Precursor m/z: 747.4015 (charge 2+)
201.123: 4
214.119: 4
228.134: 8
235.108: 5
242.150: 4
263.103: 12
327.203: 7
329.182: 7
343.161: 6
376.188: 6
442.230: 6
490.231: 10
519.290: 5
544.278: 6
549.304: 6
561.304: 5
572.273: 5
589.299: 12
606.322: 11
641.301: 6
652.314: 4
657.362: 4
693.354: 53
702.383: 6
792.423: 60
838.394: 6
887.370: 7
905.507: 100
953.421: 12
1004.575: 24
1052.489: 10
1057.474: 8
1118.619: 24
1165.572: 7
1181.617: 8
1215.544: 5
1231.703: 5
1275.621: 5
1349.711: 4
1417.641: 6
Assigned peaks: 519.29 y5 | 606.32 y6 +S | 693.35 y7 +S | 792.42 y8 +V | 905.51 y9 +L | 1004.58 y10 +V | 1118.62 y11 +N | 1231.70 y12 +L | 263.10 b2 +FD | 376.19 b3 +L | 490.23 b4 +N | 589.30 b5 +V | 702.38 b6 +L | 572.27 b5-NH3 | 235.11 a2 | 561.30 a5 | 201.12 int. SL | 214.12 int. NV | 228.13 int. LN | 327.20 int. LNV | 343.16 int. DLN | 442.23 int. DLNV
Possible identities:
* FDLNVLVSSSGSLR	firm, 99%
Modifications: none
Elemental formula: C65H108N18O22
Monoisotopic mass: 1492.7886 Da
Precursor error: -0.1 ppm
Explained intensity: 77%
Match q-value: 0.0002
From protein: SRP-independent targeting protein 1 (SND1, Q04007)
Taxon: Saccharomyces cerevisiae
Order taken from the database: F1-D2, S10-R14

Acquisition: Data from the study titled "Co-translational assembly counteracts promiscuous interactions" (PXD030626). Biological source: Saccharomyces cerevisiae. Sample details: material: affinity pull-down eluate. For digestion, trypsin was used. Tandem mass spectra were obtained on Orbitrap Fusion Lumos. Fragment m/z values are singly charged equivalents where a charge could be assigned, and as recorded otherwise.